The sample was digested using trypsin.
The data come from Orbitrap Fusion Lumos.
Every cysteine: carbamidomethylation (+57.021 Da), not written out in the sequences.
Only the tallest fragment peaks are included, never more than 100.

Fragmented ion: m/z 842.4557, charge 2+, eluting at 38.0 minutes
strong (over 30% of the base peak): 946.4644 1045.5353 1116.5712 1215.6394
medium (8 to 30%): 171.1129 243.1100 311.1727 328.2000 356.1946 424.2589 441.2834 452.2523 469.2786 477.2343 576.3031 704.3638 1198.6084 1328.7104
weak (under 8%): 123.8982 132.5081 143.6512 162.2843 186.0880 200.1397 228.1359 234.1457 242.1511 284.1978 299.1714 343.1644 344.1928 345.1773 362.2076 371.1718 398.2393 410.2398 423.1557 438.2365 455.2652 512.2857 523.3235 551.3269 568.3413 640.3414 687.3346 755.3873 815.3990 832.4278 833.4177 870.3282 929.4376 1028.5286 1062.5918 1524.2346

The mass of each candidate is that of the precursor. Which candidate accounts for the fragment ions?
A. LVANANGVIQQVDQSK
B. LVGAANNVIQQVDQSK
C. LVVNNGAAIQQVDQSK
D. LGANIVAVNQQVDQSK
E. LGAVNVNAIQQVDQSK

D = LGANIVAVNQQVDQSK. Matches (b and y ions) = 11 for A, 7 for B, 6 for C, 16 for D and 9 for E.

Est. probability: 99%
Interpreted peaks: b(2) at 171.1129 | int AN at 186.0880 | int NI-CO at 200.1397 | int NI at 228.1359 | y(2) at 234.1457 | b(3) at 242.1511 | int NQ at 243.1100 | int IVA at 284.1978 | int ANI at 299.1714 | a(4) at 328.2000 | int QVD at 343.1644 | y(3)-H2O at 344.1928 | y(3)-NH3 at 345.1773 | b(4) at 356.1946 | y(3) at 362.2076 | int NQQ at 371.1718 | int ANIV at 398.2393 | a(5) at 441.2834 | b(5)-NH3 at 452.2523 | b(5) at 469.2786 | y(4) at 477.2343 | b(6)-NH3 at 551.3269 | b(6) at 568.3413 | y(5) at 576.3031 | y(6)-NH3 at 687.3346 | y(6) at 704.3638 | y(7)-NH3 at 815.3990 | y(7) at 832.4278 | y(8)-NH3 at 929.4376 | y(8) at 946.4644 | y(9) at 1045.5353 | y(10) at 1116.5712 | y(11)-NH3 at 1198.6084 | y(11) at 1215.6394 | y(12) at 1328.7104